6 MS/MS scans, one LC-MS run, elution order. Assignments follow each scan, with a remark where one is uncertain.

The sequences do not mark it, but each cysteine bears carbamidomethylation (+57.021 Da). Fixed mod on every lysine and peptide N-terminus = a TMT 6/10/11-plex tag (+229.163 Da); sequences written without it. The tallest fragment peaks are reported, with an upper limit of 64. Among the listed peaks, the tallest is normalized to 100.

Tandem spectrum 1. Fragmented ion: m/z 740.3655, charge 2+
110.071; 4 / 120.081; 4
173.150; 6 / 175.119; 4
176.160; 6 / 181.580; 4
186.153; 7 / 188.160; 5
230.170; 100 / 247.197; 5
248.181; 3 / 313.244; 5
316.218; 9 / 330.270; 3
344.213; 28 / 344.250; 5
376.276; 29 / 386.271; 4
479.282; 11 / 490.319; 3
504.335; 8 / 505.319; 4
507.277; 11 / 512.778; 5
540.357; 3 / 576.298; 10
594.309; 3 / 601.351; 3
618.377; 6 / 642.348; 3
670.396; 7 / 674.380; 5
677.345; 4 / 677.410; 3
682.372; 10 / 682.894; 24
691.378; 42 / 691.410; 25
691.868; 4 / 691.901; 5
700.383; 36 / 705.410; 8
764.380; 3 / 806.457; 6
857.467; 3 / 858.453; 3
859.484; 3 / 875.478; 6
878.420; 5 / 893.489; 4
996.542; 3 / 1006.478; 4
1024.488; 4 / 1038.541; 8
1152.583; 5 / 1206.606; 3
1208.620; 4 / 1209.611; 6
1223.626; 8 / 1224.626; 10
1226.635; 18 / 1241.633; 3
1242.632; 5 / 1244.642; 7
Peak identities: y1+ +K 376.28, y2+ +Q 504.34, y3+ +N 618.38, y4+ +S 705.41, y5+ +T 806.46, b1+ +N 344.21, b2+ +Y 507.28, y3-NH3+ 601.35, y6-H3PO4+ 875.48, y7-H3PO4+ 1038.54, b3-H3PO4+ 576.30, b4-H3PO4+ 677.35, b5-H3PO4+ 764.38, b6-H3PO4+ 878.42, b7-H3PO4+ 1006.48, a1+ 316.22, a2+ 479.28, p-H3PO4++ 691.38, intact tag 230.17
Top candidate: NYS[Phospho]TSNQK
Certainty: fairly confident
Not ruled out: NYST[Phospho]SNQK (doubtful)
The doubt is over which residue is modified.

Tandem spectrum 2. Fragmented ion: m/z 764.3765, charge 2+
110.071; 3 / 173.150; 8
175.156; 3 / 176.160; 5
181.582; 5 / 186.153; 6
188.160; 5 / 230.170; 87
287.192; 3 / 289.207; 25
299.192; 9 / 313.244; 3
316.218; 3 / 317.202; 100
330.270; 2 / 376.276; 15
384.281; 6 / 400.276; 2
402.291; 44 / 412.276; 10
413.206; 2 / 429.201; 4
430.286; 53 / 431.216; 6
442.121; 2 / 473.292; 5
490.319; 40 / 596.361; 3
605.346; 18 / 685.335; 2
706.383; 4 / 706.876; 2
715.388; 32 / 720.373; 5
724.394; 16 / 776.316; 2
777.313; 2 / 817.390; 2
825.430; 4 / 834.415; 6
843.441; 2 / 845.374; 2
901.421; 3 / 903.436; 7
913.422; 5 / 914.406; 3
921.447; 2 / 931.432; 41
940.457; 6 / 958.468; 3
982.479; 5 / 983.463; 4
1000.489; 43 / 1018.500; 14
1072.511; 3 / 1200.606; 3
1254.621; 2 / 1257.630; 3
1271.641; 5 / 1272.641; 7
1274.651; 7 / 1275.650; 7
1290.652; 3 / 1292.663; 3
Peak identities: y1+ +K 376.28, y2+ +N 490.32, y3+ +D 605.35, y4+ +D 720.37, y5+ +N 834.42, b1+ +S 317.20, b2+ +I 430.29, y2-NH3+ 473.29, y5-NH3+ 817.39, y6-H3PO4+ 903.44, y7-H3PO4+ 1000.49, b2-H2O+ 412.28, b4-H3PO4+ 596.36, b6-H3PO4+ 825.43, b7-H3PO4+ 940.46, a1+ 289.21, a2+ 402.29, p-H3PO4++ 715.39, intact tag 230.17
Top candidate: SIPS[Phospho]NDDNK
Certainty: confident

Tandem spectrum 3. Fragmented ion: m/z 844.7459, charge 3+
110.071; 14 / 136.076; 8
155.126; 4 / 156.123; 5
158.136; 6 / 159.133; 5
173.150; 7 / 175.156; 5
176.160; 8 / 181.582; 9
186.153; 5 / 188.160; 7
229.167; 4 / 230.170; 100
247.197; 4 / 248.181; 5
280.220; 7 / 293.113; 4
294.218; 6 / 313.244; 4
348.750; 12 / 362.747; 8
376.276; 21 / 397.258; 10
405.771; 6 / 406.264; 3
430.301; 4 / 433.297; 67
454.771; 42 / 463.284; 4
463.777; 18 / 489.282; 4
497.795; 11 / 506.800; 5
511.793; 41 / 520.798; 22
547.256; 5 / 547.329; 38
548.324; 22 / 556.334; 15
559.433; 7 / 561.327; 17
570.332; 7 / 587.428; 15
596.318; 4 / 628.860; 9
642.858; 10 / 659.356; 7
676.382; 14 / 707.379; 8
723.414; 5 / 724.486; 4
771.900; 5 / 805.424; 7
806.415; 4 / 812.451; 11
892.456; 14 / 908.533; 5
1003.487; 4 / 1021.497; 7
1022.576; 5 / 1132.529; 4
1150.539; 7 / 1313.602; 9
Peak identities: y1+ +K 376.28, y2+ +G 433.30, y3+ +D 548.32, y4+ +Q 676.38, y5+ +E 805.42, y6+ +S 892.46, y7+ +E 1021.50, y8+ +E 1150.54, y9+ +Y 1313.60, b1+ +K 587.43, b1++ 294.22, b2+ +H 724.49, b2++ 362.75, y4-NH3+ 659.36, y7-H2O+ 1003.49, y8-H2O+ 1132.53, b3-H3PO4++ 397.26, b4-H3PO4+ 908.53, b4-H3PO4++ 454.77, b5-H3PO4+ 1022.58, b5-H3PO4++ 511.79, b6-H3PO4++ 561.33, b7-H3PO4++ 642.86, b8-H3PO4++ 707.38, b9-H3PO4++ 771.90, a1+ 559.43, internal YE 293.11, imm(H) 110.07, imm(Y) 136.08, intact tag 230.17
Top candidate: KHS[Phospho]DNVYEESEQDGK
Certainty: confident

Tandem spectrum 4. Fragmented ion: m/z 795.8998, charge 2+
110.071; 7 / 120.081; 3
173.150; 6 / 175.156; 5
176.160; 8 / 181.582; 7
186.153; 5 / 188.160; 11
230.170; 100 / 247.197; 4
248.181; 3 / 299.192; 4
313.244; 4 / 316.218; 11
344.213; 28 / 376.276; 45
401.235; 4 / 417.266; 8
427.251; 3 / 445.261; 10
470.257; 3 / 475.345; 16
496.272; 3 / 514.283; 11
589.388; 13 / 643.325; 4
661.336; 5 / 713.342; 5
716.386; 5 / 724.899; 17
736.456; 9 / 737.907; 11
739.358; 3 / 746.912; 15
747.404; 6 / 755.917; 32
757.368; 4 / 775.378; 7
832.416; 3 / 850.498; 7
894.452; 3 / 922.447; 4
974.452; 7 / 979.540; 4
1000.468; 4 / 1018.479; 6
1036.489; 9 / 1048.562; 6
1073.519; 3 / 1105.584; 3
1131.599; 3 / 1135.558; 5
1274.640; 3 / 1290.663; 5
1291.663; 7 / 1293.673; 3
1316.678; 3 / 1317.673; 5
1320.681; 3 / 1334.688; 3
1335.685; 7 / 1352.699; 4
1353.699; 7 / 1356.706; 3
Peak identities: y1+ +K 376.28, y2+ +V 475.35, y3+ +N 589.39, y4+ +F 736.46, y5+ +N 850.50, y6+ +E 979.54, b1+ +N 344.21, b2+ +T 445.26, y7-H3PO4+ 1048.56, b2-H2O+ 427.25, b3-H3PO4+ 514.28, b4-H3PO4+ 643.33, b5-H3PO4+ 757.37, b7-H3PO4+ 1018.48, a1+ 316.22, a2+ 417.27, p-H3PO4++ 746.91, imm(F) 120.08, intact tag 230.17
Top candidate: NTS[Phospho]ENFNVK
Certainty: confident

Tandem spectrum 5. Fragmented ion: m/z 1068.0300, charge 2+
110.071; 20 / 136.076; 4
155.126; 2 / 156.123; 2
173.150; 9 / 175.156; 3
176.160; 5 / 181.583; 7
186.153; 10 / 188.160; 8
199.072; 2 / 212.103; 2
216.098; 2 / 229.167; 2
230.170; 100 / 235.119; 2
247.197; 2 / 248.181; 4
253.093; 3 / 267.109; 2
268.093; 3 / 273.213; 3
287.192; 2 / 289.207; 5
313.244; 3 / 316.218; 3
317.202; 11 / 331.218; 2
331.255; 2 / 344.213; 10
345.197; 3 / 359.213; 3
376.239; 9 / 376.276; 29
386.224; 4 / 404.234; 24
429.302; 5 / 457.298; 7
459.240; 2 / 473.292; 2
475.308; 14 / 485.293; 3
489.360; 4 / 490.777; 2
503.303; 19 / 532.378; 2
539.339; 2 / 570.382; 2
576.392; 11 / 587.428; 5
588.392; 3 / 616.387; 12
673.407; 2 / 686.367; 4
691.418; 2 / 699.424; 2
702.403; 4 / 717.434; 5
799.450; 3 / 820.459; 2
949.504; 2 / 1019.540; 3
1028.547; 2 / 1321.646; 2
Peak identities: y1+ +K 376.28, y2+ +L 489.36, y3+ +S 576.39, y4+ +D 691.42, y5+ +E 820.46, y6+ +E 949.50, b1+ +S 317.20, b2+ +S 404.23, b3+ +V 503.30, b4+ +L 616.39, b5+ +T 717.43, y4-H2O+ 673.41, b2-H2O+ 386.22, b3-H2O+ 485.29, b5-H2O+ 699.42, a1+ 289.21, a2+ 376.24, a3+ 475.31, a4+ 588.39, intact tag 230.17
Top candidate: SSVLTSQSS[Phospho]EEDSLK
Certainty: tentative
Not ruled out: SSVLTS[Phospho]QSSEEDSLK (doubtful); SSVLTSQS[Phospho]SEEDSLK (doubtful)
The doubt is over which residue is modified.

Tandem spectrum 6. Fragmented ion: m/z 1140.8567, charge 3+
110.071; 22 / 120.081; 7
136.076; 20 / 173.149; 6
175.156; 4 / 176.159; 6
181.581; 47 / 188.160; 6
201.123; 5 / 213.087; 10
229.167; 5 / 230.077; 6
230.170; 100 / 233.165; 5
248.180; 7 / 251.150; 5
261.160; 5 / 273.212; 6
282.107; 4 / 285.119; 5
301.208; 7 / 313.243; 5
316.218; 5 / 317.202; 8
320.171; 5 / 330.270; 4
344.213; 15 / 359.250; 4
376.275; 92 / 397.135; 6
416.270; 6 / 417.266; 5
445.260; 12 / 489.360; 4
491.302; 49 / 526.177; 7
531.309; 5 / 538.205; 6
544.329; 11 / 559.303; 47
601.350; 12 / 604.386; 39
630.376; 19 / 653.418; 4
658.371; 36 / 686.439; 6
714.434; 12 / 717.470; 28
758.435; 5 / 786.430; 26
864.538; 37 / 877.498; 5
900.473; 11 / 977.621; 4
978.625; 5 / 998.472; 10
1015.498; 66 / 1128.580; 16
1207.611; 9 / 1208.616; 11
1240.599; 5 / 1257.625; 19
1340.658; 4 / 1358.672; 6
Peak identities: y1+ +K 376.28, y2+ +D 491.30, y3+ +I 604.39, y4+ +L 717.47, y5+ +F 864.54, y6+ +I 977.62, b1+ +N 344.21, b2+ +T 445.26, b3+ +N 559.30, b4+ +V 658.37, b5+ +Q 786.43, b6+ +N 900.47, b7+ +D 1015.50, b8+ +I 1128.58, b9+ +E 1257.63, b10+ +T 1358.67, y1-NH3+ 359.25, b7-NH3+ 998.47, b9-NH3+ 1240.60, b10-H2O+ 1340.66, a1+ 316.22, a2+ 417.27, a3+ 531.31, a4+ 630.38, a5+ 758.44, internal ND 230.08, internal IF-CO 233.17, internal IF 261.16, imm(F) 120.08, imm(Y) 136.08, intact tag 230.17, y6+ M+1 978.63
Top candidate: NTNVQNDIETYS[Phospho]NTS[Phospho]EDEIFLIDK
Certainty: doubtful
Not ruled out: NTNVQNDIETYS[Phospho]NT[Phospho]SEDEIFLIDK (doubtful); NTNVQNDIETYSNT[Phospho]S[Phospho]EDEIFLIDK (doubtful); NTNVQNDIETY[Phospho]S[Phospho]NTSEDEIFLIDK (doubtful)
The doubt is over which residue is modified.

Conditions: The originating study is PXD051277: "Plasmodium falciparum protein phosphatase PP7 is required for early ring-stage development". The sample analysed here came from Plasmodium falciparum 3D7. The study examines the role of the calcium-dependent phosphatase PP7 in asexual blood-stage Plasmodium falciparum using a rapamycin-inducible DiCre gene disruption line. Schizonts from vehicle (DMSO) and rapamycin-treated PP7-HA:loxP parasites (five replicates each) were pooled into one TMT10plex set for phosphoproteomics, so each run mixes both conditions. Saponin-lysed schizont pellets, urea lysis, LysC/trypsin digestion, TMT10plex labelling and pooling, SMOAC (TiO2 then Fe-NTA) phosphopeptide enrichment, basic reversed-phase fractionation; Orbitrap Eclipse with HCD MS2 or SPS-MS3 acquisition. Recorded for this sample: strain: 3D7 DiCre PP7-HA:loxP; material: schizonts (saponin-lysed parasite pellet); medium: RPMI 1640 with Albumax II in human erythrocytes; extract: SMOAC phosphopeptide enrichment, basic reversed-phase fractionation; tmt channels: vehicle (DMSO) vs rapamycin-induced PP7 disruption, 5 each; fraction: fraction 4. The protease here was trypsin. Fragmentation by HCD; spectra measured on Orbitrap Eclipse.